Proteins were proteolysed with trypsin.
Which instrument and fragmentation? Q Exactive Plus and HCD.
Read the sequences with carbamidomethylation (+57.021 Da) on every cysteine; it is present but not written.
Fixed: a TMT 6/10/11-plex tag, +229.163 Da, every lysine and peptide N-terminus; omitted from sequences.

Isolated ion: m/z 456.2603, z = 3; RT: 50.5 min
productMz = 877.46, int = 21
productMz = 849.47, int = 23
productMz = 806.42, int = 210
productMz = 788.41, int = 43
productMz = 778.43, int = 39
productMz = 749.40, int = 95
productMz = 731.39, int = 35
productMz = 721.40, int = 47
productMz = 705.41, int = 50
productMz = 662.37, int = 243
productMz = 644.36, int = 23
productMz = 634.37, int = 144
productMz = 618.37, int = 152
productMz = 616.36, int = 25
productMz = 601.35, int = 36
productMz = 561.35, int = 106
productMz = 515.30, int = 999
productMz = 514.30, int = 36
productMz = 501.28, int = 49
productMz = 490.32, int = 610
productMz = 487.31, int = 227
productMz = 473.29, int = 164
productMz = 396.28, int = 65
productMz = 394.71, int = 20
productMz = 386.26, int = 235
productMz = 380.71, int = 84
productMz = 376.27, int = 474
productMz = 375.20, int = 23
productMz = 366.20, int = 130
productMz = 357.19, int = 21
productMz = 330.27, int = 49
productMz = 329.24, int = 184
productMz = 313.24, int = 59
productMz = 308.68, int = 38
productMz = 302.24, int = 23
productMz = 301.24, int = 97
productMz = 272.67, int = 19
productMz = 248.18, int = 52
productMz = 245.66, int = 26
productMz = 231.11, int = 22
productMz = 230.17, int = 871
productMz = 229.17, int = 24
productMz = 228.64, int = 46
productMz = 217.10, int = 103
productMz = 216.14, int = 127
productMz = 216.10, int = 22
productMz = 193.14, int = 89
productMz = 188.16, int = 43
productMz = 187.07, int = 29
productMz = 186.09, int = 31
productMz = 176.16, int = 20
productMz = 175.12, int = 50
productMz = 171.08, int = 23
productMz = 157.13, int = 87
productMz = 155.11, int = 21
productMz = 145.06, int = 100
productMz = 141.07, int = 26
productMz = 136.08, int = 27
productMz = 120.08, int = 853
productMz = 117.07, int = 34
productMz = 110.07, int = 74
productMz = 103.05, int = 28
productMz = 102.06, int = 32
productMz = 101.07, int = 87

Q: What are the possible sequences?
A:
- VGEFSGANK, firm, 99%

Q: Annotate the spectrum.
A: y1 = 376.27; y2 = 490.32; y2++ = 245.66; y3 = 561.35; y4 = 618.37; y5 = 705.41; b1 = 329.24; b2 = 386.26; b3 = 515.30; b4 = 662.37; b5 = 749.40; b6 = 806.42; b7 = 877.46; y2-NH3 = 473.29; y3-NH3++ = 272.67; y4-NH3 = 601.35; b4-H2O = 644.36; b5-H2O = 731.39; b6-H2O = 788.41; a1 = 301.24; a3 = 487.31; a4 = 634.37; a5 = 721.40; a6 = 778.43; a7 = 849.47; internal SG-CO = 117.07; internal SG = 145.06; internal AN = 186.09; internal GE = 187.07; internal SGA = 216.10; imm E = 102.06; imm F = 120.08; intact tag = 230.17

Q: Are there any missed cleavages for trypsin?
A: Zero.